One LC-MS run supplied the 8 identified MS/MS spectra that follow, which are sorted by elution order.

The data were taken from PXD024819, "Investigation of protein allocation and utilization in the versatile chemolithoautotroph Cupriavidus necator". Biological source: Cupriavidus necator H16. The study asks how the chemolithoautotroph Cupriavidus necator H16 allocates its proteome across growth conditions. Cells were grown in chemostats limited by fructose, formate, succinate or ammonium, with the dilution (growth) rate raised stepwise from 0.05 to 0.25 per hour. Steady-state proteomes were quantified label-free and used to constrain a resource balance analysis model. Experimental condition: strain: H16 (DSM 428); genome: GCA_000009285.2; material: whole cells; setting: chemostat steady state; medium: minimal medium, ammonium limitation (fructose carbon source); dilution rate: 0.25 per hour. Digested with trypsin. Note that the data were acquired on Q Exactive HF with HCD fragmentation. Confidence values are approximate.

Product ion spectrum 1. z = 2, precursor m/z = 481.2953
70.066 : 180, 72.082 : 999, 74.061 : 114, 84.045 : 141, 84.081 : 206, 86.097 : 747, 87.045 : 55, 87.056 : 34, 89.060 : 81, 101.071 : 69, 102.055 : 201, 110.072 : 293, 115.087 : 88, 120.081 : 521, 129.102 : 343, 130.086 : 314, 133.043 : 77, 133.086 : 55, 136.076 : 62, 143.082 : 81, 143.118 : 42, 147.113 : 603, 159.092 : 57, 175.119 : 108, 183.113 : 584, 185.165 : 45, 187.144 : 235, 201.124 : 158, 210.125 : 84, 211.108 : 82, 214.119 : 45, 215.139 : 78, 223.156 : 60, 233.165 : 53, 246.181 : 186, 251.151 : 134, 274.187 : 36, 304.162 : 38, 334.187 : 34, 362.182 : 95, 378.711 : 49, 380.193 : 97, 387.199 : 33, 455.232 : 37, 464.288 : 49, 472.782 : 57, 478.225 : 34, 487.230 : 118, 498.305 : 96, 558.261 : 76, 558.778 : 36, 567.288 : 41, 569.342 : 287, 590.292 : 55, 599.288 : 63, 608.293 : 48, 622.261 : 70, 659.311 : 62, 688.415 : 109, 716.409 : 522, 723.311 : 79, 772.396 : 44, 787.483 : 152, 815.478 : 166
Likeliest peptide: RVLEAFVK
P(correct): 0.98
Chemical formula: C45H76N12O11; Theoretical neutral mass: 960.5757 Da; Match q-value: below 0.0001; Taxon: Cupriavidus necator
Annotation:
70.066 : 180 "?", 72.082 : 999 "V immonium", 74.061 : 114 "?", 84.045 : 141 "E-H2O immonium", 84.081 : 206 "K-NH3 immonium", 86.097 : 747 "L/I immonium", 87.045 : 55 "?", 87.056 : 34 "?", 89.060 : 81 "?", 101.071 : 69 "?", 102.055 : 201 "E immonium", 110.072 : 293 "?", 115.087 : 88 "?", 120.081 : 521 "F immonium", 129.102 : 343 "y1-H2O", 130.086 : 314 "y1-NH3", 133.043 : 77 "?", 133.086 : 55 "?", 136.076 : 62 "?", 143.082 : 81 "?", 143.118 : 42 "?", 147.113 : 603 "y1", 159.092 : 57 "?", 175.119 : 108 "?", 183.113 : 584 "?", 185.165 : 45 "?", 187.144 : 235 "?", 201.124 : 158 "?", 210.125 : 84 "?", 211.108 : 82 "?", 214.119 : 45 "?", 215.139 : 78 "?", 223.156 : 60 "?", 233.165 : 53 "?", 246.181 : 186 "y2", 251.151 : 134 "?", 274.187 : 36 "?", 304.162 : 38 "?", 334.187 : 34 "?", 362.182 : 95 "?", 378.711 : 49 "?", 380.193 : 97 "?", 387.199 : 33 "?", 455.232 : 37 "?", 464.288 : 49 "y4", 472.782 : 57 "precursor-NH3^2+", 478.225 : 34 "?", 487.230 : 118 "?", 498.305 : 96 "b4", 558.261 : 76 "?", 558.778 : 36 "?", 567.288 : 41 "?", 569.342 : 287 "b5", 590.292 : 55 "?", 599.288 : 63 "?", 608.293 : 48 "?", 622.261 : 70 "?", 659.311 : 62 "?", 688.415 : 109 "a6", 716.409 : 522 "b6", 723.311 : 79 "?", 772.396 : 44 "?", 787.483 : 152 "a7", 815.478 : 166 "b7"

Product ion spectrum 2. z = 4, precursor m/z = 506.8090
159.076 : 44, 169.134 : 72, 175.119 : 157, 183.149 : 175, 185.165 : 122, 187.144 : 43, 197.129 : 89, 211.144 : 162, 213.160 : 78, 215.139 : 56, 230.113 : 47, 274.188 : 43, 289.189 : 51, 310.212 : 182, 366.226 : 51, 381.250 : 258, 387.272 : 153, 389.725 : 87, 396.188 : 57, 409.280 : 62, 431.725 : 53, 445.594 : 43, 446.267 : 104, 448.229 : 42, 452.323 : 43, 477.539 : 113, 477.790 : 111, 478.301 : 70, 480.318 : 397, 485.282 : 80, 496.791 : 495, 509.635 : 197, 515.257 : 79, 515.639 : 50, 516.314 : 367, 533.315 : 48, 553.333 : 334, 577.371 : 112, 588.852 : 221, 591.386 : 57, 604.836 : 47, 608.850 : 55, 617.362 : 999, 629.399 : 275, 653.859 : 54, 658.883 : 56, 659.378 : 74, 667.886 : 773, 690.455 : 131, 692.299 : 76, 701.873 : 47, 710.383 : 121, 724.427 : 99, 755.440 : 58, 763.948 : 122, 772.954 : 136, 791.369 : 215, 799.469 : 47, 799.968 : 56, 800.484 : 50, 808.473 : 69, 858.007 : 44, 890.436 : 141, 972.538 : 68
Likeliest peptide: VPLVAPLTGAITLHRPVNR
P(correct): 0.98
Chemical formula: C92H158N28O23; Theoretical neutral mass: 2023.2055 Da; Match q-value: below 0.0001; Taxon: Cupriavidus necator
Annotation:
159.076 : 44 "int(TG)", 169.134 : 72 "a2", 175.119 : 157 "y1", 183.149 : 175 "int(PL-CO)", 185.165 : 122 "int(LV-CO)", 187.144 : 43 "int(LT-CO)", 197.129 : 89 "b2", 211.144 : 162 "int(PL)", 213.160 : 78 "int(LV)", 215.139 : 56 "int(LT)", 230.113 : 47 "int(TGA)", 274.188 : 43 "?", 289.189 : 51 "?", 310.212 : 182 "b3", 366.226 : 51 "?", 381.250 : 258 "int(PLVA)", 387.272 : 153 "?", 389.725 : 87 "y6^2+", 396.188 : 57 "?", 409.280 : 62 "b4", 431.725 : 53 "?", 445.594 : 43 "y12^3+", 446.267 : 104 "y7^2+", 448.229 : 42 "?", 452.323 : 43 "a5", 477.539 : 113 "?", 477.790 : 111 "?", 478.301 : 70 "int(PLVAP)", 480.318 : 397 "b5", 485.282 : 80 "y4", 496.791 : 495 "y8^2+", 509.635 : 197 "?", 515.257 : 79 "?", 515.639 : 50 "y14^3+", 516.314 : 367 "?", 533.315 : 48 "?", 553.333 : 334 "y9^2+", 577.371 : 112 "b6", 588.852 : 221 "y10^2+", 591.386 : 57 "int(PLVAPL)", 604.836 : 47 "?", 608.850 : 55 "y11-NH3^2+", 617.362 : 999 "y11^2+", 629.399 : 275 "?", 653.859 : 54 "?", 658.883 : 56 "y12-H2O^2+", 659.378 : 74 "y12-NH3^2+", 667.886 : 773 "y12^2+", 690.455 : 131 "b7", 692.299 : 76 "?", 701.873 : 47 "?", 710.383 : 121 "?", 724.427 : 99 "y13^2+", 755.440 : 58 "?", 763.948 : 122 "y14-H2O^2+", 772.954 : 136 "y14^2+", 791.369 : 215 "?", 799.469 : 47 "y15-H2O^2+", 799.968 : 56 "y15-H2O^2+ M+1", 800.484 : 50 "?", 808.473 : 69 "y15^2+", 858.007 : 44 "y16^2+", 890.436 : 141 "?", 972.538 : 68 "?"
Looks chimeric with: VPNHVDEVLEIVR, charge 3, m/z 506.95; its peaks: 274.188 = y2 | 387.272 = y3 | 448.229 = b4 | 516.314 = y4 | 629.399 = y5 | 791.369 = b7 | 890.436 = b8 | 972.538 = y8

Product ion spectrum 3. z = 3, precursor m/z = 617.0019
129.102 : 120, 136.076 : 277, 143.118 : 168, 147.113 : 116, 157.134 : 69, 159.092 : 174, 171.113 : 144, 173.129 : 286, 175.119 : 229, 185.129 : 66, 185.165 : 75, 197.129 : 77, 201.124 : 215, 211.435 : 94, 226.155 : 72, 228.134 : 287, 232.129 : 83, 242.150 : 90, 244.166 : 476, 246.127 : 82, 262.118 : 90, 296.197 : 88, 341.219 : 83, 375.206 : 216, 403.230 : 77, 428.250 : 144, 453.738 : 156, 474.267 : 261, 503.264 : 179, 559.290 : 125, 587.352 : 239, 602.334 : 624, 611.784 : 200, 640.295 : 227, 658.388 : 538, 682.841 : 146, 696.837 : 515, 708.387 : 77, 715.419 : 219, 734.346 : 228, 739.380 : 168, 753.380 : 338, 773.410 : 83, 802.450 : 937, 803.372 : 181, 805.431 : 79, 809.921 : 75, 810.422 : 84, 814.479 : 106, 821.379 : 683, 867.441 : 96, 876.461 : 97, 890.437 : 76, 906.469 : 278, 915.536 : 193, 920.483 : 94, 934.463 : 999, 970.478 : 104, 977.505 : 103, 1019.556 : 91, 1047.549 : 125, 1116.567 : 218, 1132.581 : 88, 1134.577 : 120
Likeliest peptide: YLRGEDSLLSIVQMPK
P(correct): 0.99
Chemical formula: C82H137N21O25S; Theoretical neutral mass: 1847.9815 Da; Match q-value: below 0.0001; Taxon: Cupriavidus necator
Annotation:
129.102 : 120 "y1-H2O", 136.076 : 277 "Y immonium", 143.118 : 168 "?", 147.113 : 116 "y1", 157.134 : 69 "?", 159.092 : 174 "?", 171.113 : 144 "?", 173.129 : 286 "int(SL-CO)", 175.119 : 229 "?", 185.129 : 66 "?", 185.165 : 75 "?", 197.129 : 77 "?", 201.124 : 215 "int(SL)", 211.435 : 94 "?", 226.155 : 72 "y2-H2O", 228.134 : 287 "int(VQ)", 232.129 : 83 "?", 242.150 : 90 "?", 244.166 : 476 "y2", 246.127 : 82 "?", 262.118 : 90 "?", 296.197 : 88 "?", 341.219 : 83 "int(IVQ)", 375.206 : 216 "y3", 403.230 : 77 "?", 428.250 : 144 "int(SIVQ)", 453.738 : 156 "?", 474.267 : 261 "?", 503.264 : 179 "y4", 559.290 : 125 "?", 587.352 : 239 "?", 602.334 : 624 "y5", 611.784 : 200 "?", 640.295 : 227 "?", 658.388 : 538 "?", 682.841 : 146 "?", 696.837 : 515 "?", 708.387 : 77 "?", 715.419 : 219 "y6", 734.346 : 228 "b6", 739.380 : 168 "?", 753.380 : 338 "?", 773.410 : 83 "?", 802.450 : 937 "y7", 803.372 : 181 "b7-H2O", 805.431 : 79 "?", 809.921 : 75 "?", 810.422 : 84 "?", 814.479 : 106 "?", 821.379 : 683 "b7", 867.441 : 96 "?", 876.461 : 97 "?", 890.437 : 76 "?", 906.469 : 278 "a8", 915.536 : 193 "y8", 920.483 : 94 "?", 934.463 : 999 "b8", 970.478 : 104 "?", 977.505 : 103 "?", 1019.556 : 91 "a9", 1047.549 : 125 "b9", 1116.567 : 218 "b10-H2O", 1132.581 : 88 "?", 1134.577 : 120 "b10"

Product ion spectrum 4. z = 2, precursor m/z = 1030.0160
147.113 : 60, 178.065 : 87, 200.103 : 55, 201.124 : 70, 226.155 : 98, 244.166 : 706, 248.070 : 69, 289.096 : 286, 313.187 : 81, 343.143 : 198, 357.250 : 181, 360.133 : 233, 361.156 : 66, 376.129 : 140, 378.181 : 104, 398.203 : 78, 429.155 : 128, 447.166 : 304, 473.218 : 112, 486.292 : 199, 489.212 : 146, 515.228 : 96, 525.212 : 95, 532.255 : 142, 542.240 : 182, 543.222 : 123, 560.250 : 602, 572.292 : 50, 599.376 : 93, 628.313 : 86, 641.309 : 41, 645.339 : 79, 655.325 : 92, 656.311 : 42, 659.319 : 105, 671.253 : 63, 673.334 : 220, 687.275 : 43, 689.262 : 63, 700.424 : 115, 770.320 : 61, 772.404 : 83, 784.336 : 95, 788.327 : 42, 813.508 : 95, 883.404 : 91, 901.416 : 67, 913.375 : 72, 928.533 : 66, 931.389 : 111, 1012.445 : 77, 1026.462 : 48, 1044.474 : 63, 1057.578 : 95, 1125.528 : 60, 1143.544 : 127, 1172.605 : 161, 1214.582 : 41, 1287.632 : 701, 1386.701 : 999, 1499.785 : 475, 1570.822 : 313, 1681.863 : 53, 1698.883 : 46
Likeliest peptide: LSC[Carbamidomethyl]QAIVDDEDLTIEIPK
P(correct): 0.99
Chemical formula: C88H147N21O33S; Theoretical neutral mass: 2058.0191 Da; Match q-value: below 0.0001; Taxon: Cupriavidus necator
Annotation:
147.113 : 60 "y1", 178.065 : 87 "?", 200.103 : 55 "int(QA)", 201.124 : 70 "b2", 226.155 : 98 "y2-H2O", 244.166 : 706 "y2", 248.070 : 69 "int(SC[Carbamidomethyl])", 289.096 : 286 "int(C[Carbamidomethyl]Q)", 313.187 : 81 "int(QAI)", 343.143 : 198 "b3-H2O", 357.250 : 181 "y3", 360.133 : 233 "int(C[Carbamidomethyl]QA)", 361.156 : 66 "b3", 376.129 : 140 "int(SC[Carbamidomethyl]Q)", 378.181 : 104 "?", 398.203 : 78 "?", 429.155 : 128 "?", 447.166 : 304 "int(SC[Carbamidomethyl]QA)", 473.218 : 112 "int(C[Carbamidomethyl]QAI)", 486.292 : 199 "y4", 489.212 : 146 "b4", 515.228 : 96 "?", 525.212 : 95 "?", 532.255 : 142 "a5", 542.240 : 182 "b5-H2O", 543.222 : 123 "b5-NH3", 560.250 : 602 "b5", 572.292 : 50 "?", 599.376 : 93 "y5", 628.313 : 86 "?", 641.309 : 41 "?", 645.339 : 79 "a6", 655.325 : 92 "b6-H2O", 656.311 : 42 "b6-NH3", 659.319 : 105 "?", 671.253 : 63 "?", 673.334 : 220 "b6", 687.275 : 43 "?", 689.262 : 63 "?", 700.424 : 115 "y6", 770.320 : 61 "?", 772.404 : 83 "b7", 784.336 : 95 "?", 788.327 : 42 "?", 813.508 : 95 "y7", 883.404 : 91 "?", 901.416 : 67 "?", 913.375 : 72 "?", 928.533 : 66 "y8", 931.389 : 111 "?", 1012.445 : 77 "?", 1026.462 : 48 "?", 1044.474 : 63 "?", 1057.578 : 95 "y9", 1125.528 : 60 "?", 1143.544 : 127 "?", 1172.605 : 161 "y10", 1214.582 : 41 "?", 1287.632 : 701 "y11", 1386.701 : 999 "y12", 1499.785 : 475 "y13", 1570.822 : 313 "y14", 1681.863 : 53 "y15-NH3", 1698.883 : 46 "y15"

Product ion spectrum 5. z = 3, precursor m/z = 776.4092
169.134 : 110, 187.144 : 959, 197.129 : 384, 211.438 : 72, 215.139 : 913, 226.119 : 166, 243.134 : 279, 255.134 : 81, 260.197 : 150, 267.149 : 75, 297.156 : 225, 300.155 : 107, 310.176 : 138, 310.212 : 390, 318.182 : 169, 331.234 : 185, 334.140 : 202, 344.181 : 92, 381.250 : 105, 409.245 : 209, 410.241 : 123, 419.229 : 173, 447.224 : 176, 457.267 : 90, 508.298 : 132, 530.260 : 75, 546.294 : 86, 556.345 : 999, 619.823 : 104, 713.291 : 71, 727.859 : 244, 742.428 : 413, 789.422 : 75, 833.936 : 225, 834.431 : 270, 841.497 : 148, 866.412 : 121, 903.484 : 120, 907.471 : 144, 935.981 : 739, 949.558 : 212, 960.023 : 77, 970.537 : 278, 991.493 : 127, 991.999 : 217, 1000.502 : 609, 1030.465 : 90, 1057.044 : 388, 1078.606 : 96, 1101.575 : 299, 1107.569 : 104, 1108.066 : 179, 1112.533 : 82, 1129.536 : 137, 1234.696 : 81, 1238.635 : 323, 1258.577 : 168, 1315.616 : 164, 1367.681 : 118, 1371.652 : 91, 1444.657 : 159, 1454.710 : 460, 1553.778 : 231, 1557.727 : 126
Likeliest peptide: LTIEGFIVSEHMEVWPQALK
P(correct): 0.99
Chemical formula: C108H167N25O30S; Theoretical neutral mass: 2326.2031 Da; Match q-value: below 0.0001; Taxon: Cupriavidus necator
Annotation:
169.134 : 110 "?", 187.144 : 959 "a2", 197.129 : 384 "b2-H2O", 211.438 : 72 "?", 215.139 : 913 "b2", 226.119 : 166 "int(PQ)", 243.134 : 279 "int(IE)", 255.134 : 81 "?", 260.197 : 150 "y2", 267.149 : 75 "?", 297.156 : 225 "int(PQA)", 300.155 : 107 "int(IEG)", 310.176 : 138 "?", 310.212 : 390 "b3-H2O", 318.182 : 169 "int(GFI)", 331.234 : 185 "y3", 334.140 : 202 "int(EGF)", 344.181 : 92 "int(TIE)", 381.250 : 105 "?", 409.245 : 209 "?", 410.241 : 123 "int(PQAL)", 419.229 : 173 "?", 447.224 : 176 "int(IEGF)", 457.267 : 90 "b4", 508.298 : 132 "?", 530.260 : 75 "?", 546.294 : 86 "?", 556.345 : 999 "y5", 619.823 : 104 "y10^2+", 713.291 : 71 "?", 727.859 : 244 "y12^2+", 742.428 : 413 "y6", 789.422 : 75 "?", 833.936 : 225 "y14^2+", 834.431 : 270 "y14^2+ M+1", 841.497 : 148 "y7", 866.412 : 121 "?", 903.484 : 120 "?", 907.471 : 144 "y15^2+", 935.981 : 739 "y16^2+", 949.558 : 212 "?", 960.023 : 77 "?", 970.537 : 278 "y8", 991.493 : 127 "y17-H2O^2+", 991.999 : 217 "y17-H2O^2+ M+1", 1000.502 : 609 "y17^2+", 1030.465 : 90 "?", 1057.044 : 388 "y18^2+", 1078.606 : 96 "?", 1101.575 : 299 "y9", 1107.569 : 104 "y19^2+", 1108.066 : 179 "y19^2+ M+1", 1112.533 : 82 "?", 1129.536 : 137 "?", 1234.696 : 81 "?", 1238.635 : 323 "y10", 1258.577 : 168 "?", 1315.616 : 164 "?", 1367.681 : 118 "y11", 1371.652 : 91 "?", 1444.657 : 159 "?", 1454.710 : 460 "y12", 1553.778 : 231 "y13", 1557.727 : 126 "?"

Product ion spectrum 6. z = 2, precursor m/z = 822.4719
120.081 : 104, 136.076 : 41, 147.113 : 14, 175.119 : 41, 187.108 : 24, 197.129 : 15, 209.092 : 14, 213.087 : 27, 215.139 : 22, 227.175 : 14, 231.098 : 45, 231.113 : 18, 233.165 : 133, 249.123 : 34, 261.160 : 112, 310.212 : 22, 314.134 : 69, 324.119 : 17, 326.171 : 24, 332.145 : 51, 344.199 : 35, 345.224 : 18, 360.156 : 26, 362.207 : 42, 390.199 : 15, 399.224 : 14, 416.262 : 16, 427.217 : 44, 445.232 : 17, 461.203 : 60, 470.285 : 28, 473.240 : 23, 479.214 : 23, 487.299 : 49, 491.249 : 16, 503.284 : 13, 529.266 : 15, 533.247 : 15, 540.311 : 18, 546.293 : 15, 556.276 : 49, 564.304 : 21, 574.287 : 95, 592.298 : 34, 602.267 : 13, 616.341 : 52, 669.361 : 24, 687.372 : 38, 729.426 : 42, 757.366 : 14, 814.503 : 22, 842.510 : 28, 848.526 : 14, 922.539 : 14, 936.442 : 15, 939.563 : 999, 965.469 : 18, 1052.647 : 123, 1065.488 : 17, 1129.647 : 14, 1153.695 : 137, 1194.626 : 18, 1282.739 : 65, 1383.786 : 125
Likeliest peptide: IFTETLPLLEAAGIR
P(correct): 0.99
Chemical formula: C76H126N18O22; Theoretical neutral mass: 1642.9294 Da; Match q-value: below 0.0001; Taxon: Cupriavidus necator
Annotation:
120.081 : 104 "F immonium", 136.076 : 41 "?", 147.113 : 14 "?", 175.119 : 41 "y1", 187.108 : 24 "?", 197.129 : 15 "int(TL-H2O)", 209.092 : 14 "?", 213.087 : 27 "int(TE-H2O)", 215.139 : 22 "int(TL)", 227.175 : 14 "int(LL)", 231.098 : 45 "int(TE)", 231.113 : 18 "int(FT-H2O)", 233.165 : 133 "a2", 249.123 : 34 "int(FT)", 261.160 : 112 "b2", 310.212 : 22 "?", 314.134 : 69 "int(TET-H2O)", 324.119 : 17 "?", 326.171 : 24 "?", 332.145 : 51 "int(TET)", 344.199 : 35 "b3-H2O", 345.224 : 18 "y3", 360.156 : 26 "?", 362.207 : 42 "b3", 390.199 : 15 "?", 399.224 : 14 "?", 416.262 : 16 "y4", 427.217 : 44 "?", 445.232 : 17 "int(TETL)", 461.203 : 60 "?", 470.285 : 28 "y9^2+", 473.240 : 23 "b4-H2O", 479.214 : 23 "int(FTET)", 487.299 : 49 "y5", 491.249 : 16 "b4", 503.284 : 13 "?", 529.266 : 15 "?", 533.247 : 15 "?", 540.311 : 18 "?", 546.293 : 15 "?", 556.276 : 49 "?", 564.304 : 21 "a5", 574.287 : 95 "b5-H2O", 592.298 : 34 "b5", 602.267 : 13 "?", 616.341 : 52 "y6", 669.361 : 24 "?", 687.372 : 38 "b6-H2O", 729.426 : 42 "y7", 757.366 : 14 "?", 814.503 : 22 "?", 842.510 : 28 "y8", 848.526 : 14 "?", 922.539 : 14 "y9-NH3", 936.442 : 15 "?", 939.563 : 999 "y9", 965.469 : 18 "?", 1052.647 : 123 "y10", 1065.488 : 17 "?", 1129.647 : 14 "?", 1153.695 : 137 "y11", 1194.626 : 18 "?", 1282.739 : 65 "y12", 1383.786 : 125 "y13"

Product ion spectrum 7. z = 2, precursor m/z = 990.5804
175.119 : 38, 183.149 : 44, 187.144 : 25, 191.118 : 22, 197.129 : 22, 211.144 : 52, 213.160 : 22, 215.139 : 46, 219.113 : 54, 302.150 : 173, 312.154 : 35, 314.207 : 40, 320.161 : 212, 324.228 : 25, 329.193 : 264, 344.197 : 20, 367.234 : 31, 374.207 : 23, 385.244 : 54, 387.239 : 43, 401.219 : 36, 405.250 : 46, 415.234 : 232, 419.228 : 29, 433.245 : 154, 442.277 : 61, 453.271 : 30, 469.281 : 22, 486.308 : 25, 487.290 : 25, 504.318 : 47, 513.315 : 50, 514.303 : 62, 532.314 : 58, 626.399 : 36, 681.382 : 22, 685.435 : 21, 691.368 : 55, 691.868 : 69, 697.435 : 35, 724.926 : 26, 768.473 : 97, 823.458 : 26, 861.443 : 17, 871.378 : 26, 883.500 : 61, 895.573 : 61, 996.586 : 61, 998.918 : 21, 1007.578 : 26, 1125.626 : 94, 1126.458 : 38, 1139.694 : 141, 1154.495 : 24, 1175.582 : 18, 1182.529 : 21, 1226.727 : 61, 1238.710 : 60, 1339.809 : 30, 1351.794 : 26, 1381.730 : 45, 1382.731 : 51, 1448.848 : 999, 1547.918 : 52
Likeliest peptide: AFTLVPLLELDAALAIPGR
P(correct): 0.99
Chemical formula: C93H154N22O25; Theoretical neutral mass: 1979.1455 Da; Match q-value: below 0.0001; Taxon: Cupriavidus necator
Annotation:
175.119 : 38 "y1", 183.149 : 44 "int(PL-CO)", 187.144 : 25 "int(TL-CO)", 191.118 : 22 "a2", 197.129 : 22 "int(VP)", 211.144 : 52 "int(PL)", 213.160 : 22 "int(LV)", 215.139 : 46 "int(TL)", 219.113 : 54 "b2", 302.150 : 173 "b3-H2O", 312.154 : 35 "?", 314.207 : 40 "int(TLV)", 320.161 : 212 "b3", 324.228 : 25 "int(PLL)", 329.193 : 264 "y3", 344.197 : 20 "?", 367.234 : 31 "?", 374.207 : 23 "?", 385.244 : 54 "?", 387.239 : 43 "?", 401.219 : 36 "?", 405.250 : 46 "a4", 415.234 : 232 "b4-H2O", 419.228 : 29 "?", 433.245 : 154 "b4", 442.277 : 61 "y4", 453.271 : 30 "int(PLLE)", 469.281 : 22 "?", 486.308 : 25 "?", 487.290 : 25 "?", 504.318 : 47 "a5", 513.315 : 50 "y5", 514.303 : 62 "b5-H2O", 532.314 : 58 "b5", 626.399 : 36 "y6", 681.382 : 22 "int(PLLELD)", 685.435 : 21 "?", 691.368 : 55 "?", 691.868 : 69 "?", 697.435 : 35 "y7", 724.926 : 26 "y14^2+", 768.473 : 97 "y8", 823.458 : 26 "?", 861.443 : 17 "?", 871.378 : 26 "?", 883.500 : 61 "y9", 895.573 : 61 "?", 996.586 : 61 "y10", 998.918 : 21 "?", 1007.578 : 26 "?", 1125.626 : 94 "y11", 1126.458 : 38 "?", 1139.694 : 141 "?", 1154.495 : 24 "?", 1175.582 : 18 "?", 1182.529 : 21 "?", 1226.727 : 61 "?", 1238.710 : 60 "y12", 1339.809 : 30 "?", 1351.794 : 26 "y13", 1381.730 : 45 "?", 1382.731 : 51 "?", 1448.848 : 999 "y14", 1547.918 : 52 "y15"

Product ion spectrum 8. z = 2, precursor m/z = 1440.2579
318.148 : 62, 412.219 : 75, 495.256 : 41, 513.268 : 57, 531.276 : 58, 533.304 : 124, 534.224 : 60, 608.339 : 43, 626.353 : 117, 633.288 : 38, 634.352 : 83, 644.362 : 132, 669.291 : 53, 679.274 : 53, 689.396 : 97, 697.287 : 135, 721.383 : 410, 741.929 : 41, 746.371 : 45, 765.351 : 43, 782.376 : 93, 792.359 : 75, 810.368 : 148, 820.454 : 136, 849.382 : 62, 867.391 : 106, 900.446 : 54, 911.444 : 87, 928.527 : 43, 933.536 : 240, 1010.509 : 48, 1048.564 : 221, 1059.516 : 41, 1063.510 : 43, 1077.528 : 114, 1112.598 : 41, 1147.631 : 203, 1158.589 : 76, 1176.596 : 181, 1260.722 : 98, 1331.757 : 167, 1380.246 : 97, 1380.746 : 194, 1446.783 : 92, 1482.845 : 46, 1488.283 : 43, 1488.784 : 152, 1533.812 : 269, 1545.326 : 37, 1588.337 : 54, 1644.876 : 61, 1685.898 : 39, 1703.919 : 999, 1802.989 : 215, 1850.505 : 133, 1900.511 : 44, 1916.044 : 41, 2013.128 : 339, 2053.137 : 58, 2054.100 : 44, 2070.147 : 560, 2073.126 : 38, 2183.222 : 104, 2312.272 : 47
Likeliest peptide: LYGSM[Oxidation]ELGPLVGLSDAIVDLVSTGSTLR
P(correct): 0.99
Chemical formula: C126H211N31O43S; Theoretical neutral mass: 2878.4998 Da; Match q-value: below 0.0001; Taxon: Cupriavidus necator
Annotation:
318.148 : 62 "?", 412.219 : 75 "?", 495.256 : 41 "?", 513.268 : 57 "?", 531.276 : 58 "?", 533.304 : 124 "y5", 534.224 : 60 "?", 608.339 : 43 "?", 626.353 : 117 "?", 633.288 : 38 "b6-CH4SO", 634.352 : 83 "y6", 644.362 : 132 "?", 669.291 : 53 "a6", 679.274 : 53 "b6-H2O", 689.396 : 97 "?", 697.287 : 135 "b6", 721.383 : 410 "y7", 741.929 : 41 "?", 746.371 : 45 "b7-CH4SO", 765.351 : 43 "?", 782.376 : 93 "a7", 792.359 : 75 "b7-H2O", 810.368 : 148 "b7", 820.454 : 136 "y8", 849.382 : 62 "b8-H2O", 867.391 : 106 "b8", 900.446 : 54 "b9-CH4SO", 911.444 : 87 "?", 928.527 : 43 "?", 933.536 : 240 "y9", 1010.509 : 48 "?", 1048.564 : 221 "y10", 1059.516 : 41 "b10-H2O", 1063.510 : 43 "?", 1077.528 : 114 "b10", 1112.598 : 41 "b11-CH4SO", 1147.631 : 203 "y11", 1158.589 : 76 "b11-H2O", 1176.596 : 181 "b11", 1260.722 : 98 "y12", 1331.757 : 167 "y13", 1380.246 : 97 "?", 1380.746 : 194 "?", 1446.783 : 92 "y14", 1482.845 : 46 "?", 1488.283 : 43 "?", 1488.784 : 152 "?", 1533.812 : 269 "y15", 1545.326 : 37 "?", 1588.337 : 54 "?", 1644.876 : 61 "?", 1685.898 : 39 "y17-H2O", 1703.919 : 999 "y17", 1802.989 : 215 "y18", 1850.505 : 133 "?", 1900.511 : 44 "?", 1916.044 : 41 "?", 2013.128 : 339 "y20", 2053.137 : 58 "?", 2054.100 : 44 "?", 2070.147 : 560 "y21", 2073.126 : 38 "?", 2183.222 : 104 "y22", 2312.272 : 47 "y23"